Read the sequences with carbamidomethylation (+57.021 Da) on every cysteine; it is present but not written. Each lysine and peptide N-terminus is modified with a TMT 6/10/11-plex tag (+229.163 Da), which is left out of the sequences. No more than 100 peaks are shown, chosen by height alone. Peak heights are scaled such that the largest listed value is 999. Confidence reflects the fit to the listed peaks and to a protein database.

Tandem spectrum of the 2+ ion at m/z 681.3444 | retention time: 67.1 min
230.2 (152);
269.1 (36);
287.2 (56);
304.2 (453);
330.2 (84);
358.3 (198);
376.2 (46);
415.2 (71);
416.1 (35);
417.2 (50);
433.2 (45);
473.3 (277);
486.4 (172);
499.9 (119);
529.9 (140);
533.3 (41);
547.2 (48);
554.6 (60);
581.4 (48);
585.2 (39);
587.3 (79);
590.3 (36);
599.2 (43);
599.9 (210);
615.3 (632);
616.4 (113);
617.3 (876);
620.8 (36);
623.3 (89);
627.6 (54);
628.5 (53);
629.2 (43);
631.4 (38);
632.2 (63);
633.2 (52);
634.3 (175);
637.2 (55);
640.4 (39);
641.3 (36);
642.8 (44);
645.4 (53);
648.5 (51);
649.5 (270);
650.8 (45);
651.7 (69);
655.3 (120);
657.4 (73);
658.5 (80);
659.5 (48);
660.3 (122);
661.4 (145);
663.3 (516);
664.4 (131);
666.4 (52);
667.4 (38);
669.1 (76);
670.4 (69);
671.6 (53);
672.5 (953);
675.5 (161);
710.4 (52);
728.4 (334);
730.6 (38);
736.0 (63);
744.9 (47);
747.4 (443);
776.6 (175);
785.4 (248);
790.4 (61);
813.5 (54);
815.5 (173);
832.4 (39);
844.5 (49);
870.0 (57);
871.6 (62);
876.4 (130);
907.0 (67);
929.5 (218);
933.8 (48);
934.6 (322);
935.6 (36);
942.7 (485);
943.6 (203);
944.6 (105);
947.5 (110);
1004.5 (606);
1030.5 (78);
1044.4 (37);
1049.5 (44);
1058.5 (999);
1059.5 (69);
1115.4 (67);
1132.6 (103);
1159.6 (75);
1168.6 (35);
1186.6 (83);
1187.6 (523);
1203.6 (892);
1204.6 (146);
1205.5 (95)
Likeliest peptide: QGAELSNEER
Assignment confidence: confident, 99%
PTMs: only the fixed ones
Elemental formula: C52[13C]4H93N16[15N]O22
Bond coverage: 9 of 9
Precursor neutral mass: 1360.674 Da
Cleavage: one end was not made by the enzyme
Peaks accounted for: 287.2 = y2-NH3, 304.2 = y2, 330.2 = a1, 358.3 = b1, 433.2 = y3, 486.4 = b3, 547.2 = y4, 587.3 = a4, 615.3 = b4, 616.4 = b4+i, 634.3 = y5, 672.5 = precursor-H2O²⁺, 710.4 = b5-H2O, 728.4 = b5, 747.4 = y6, 815.5 = b6, 876.4 = y7, 929.5 = b7, 947.5 = y8, 1004.5 = y9, 1030.5 = a8, 1058.5 = b8, 1059.5 = b8+i, 1159.6 = a9, 1187.6 = b9

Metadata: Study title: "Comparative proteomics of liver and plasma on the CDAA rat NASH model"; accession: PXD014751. The analysed material came from Rattus norvegicus. Digestion: trypsin. Fragment spectra were generated by CID and measured on Orbitrap Fusion Lumos. Fragment m/z values are accurate only to about 0.5.